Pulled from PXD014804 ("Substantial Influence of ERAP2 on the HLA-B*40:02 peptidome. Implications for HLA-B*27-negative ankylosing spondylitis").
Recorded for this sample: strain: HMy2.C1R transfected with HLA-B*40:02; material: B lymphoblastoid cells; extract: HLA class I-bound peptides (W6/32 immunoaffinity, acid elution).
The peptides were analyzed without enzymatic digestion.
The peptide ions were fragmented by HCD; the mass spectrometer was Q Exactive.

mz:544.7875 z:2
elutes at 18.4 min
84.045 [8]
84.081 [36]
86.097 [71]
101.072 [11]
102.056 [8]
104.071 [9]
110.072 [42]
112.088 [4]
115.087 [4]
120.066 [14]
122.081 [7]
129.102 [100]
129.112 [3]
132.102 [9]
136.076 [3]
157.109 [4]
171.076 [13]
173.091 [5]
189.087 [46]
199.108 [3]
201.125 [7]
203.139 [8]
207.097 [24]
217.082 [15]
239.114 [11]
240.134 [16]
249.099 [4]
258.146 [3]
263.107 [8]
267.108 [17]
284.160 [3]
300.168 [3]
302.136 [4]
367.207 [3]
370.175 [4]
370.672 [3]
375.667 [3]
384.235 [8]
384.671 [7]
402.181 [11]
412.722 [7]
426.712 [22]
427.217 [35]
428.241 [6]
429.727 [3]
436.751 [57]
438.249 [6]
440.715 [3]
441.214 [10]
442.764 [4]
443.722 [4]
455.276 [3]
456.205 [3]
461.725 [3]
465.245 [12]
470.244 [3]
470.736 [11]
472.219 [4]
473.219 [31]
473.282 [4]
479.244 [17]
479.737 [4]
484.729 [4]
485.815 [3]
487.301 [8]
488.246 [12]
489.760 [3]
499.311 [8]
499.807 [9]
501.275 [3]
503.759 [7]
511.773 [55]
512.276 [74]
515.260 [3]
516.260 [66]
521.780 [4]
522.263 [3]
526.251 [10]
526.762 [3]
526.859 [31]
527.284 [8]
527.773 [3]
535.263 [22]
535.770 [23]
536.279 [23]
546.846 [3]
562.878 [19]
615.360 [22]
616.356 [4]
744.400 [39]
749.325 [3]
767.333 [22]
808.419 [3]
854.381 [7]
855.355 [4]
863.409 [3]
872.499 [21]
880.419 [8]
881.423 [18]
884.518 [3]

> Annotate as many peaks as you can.
84.045 [E-H2O immonium]; 84.081 [K-NH3 immonium]; 86.097 [L/I immonium]; 101.072 [Q immonium]; 102.056 [E immonium]; 112.088 [R-NH3 immonium]; 129.112 [R immonium]; 132.102 [y1]; 189.087 [a2]; 203.139 [y2]; 217.082 [b2]; 428.241 [y7-NH3 2+]; 436.751 [y7 2+]; 443.722 [b7 2+]; 456.205 [b4-H2O]; 479.244 [b8 2+]; 487.301 [y4]; 501.275 [y8 2+]; 536.279 [precursor-NH3 2+]; 615.360 [y5]; 744.400 [y6]; 872.499 [y7]

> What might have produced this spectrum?
SEKEQRQAL
P(correct): 99%

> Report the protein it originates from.
RUN and FYVE domain-containing protein 1 (RUFY1, Q96T51), residues 553 to 561.

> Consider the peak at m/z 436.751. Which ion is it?
The peak at m/z 436.751 comes from y7 2+, that is, the last 7 residues (KEQRQAL), charge 2+.

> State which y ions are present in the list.
y1, y2, y4, y5, y6, y7 and y8.

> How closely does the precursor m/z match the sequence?
Expected m/z 544.7884; deviation -1.6 ppm.